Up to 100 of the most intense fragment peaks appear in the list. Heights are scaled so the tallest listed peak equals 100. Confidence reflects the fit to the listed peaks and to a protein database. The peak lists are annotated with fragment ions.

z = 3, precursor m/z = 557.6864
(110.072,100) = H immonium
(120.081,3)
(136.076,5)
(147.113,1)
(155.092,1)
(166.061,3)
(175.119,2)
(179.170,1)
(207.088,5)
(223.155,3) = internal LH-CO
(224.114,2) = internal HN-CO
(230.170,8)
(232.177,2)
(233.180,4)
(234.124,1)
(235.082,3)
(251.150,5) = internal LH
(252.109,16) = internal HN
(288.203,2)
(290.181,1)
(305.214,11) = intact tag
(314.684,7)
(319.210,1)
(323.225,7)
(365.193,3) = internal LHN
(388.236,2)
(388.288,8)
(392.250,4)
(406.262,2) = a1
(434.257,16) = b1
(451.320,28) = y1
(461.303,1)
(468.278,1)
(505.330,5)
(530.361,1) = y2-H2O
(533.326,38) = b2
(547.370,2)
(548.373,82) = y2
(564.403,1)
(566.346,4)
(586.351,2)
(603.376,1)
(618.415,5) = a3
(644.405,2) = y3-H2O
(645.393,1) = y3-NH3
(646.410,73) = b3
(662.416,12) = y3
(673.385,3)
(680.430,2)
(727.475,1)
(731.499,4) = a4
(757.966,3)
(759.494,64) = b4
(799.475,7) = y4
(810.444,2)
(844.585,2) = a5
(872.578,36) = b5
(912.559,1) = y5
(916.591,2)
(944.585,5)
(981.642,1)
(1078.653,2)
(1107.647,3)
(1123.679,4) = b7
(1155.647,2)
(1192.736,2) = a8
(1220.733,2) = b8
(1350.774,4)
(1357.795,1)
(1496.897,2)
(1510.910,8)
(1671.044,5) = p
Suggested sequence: (tmtpro)-EVIILHNPK(tmtpro), probability 99%
Modifications: a TMTpro tag on the N-terminus and a TMTpro tag on K9 | Formula: C65[13C]14H133N15[15N]4O19 | Precursor mass error: -0.2 ppm | Share of listed intensity explained: 80% | Backbone bonds with an ion: 8 of 8 | Taxon: Python bivittatus | Neutral mass: 1670.037 Da | Order not fixed by the main ion series: none

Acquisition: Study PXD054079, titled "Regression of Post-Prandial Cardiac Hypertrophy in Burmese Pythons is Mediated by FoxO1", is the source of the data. Taxon: Python bivittatus. Conditions of this sample: material: heart ventricle tissue; mixed: pooled feeding timepoints (TMT multiplex). Digestion was done with trypsin. Data acquired on Q Exactive HF-X. Charge deconvolution was applied to those fragments whose charge was readable.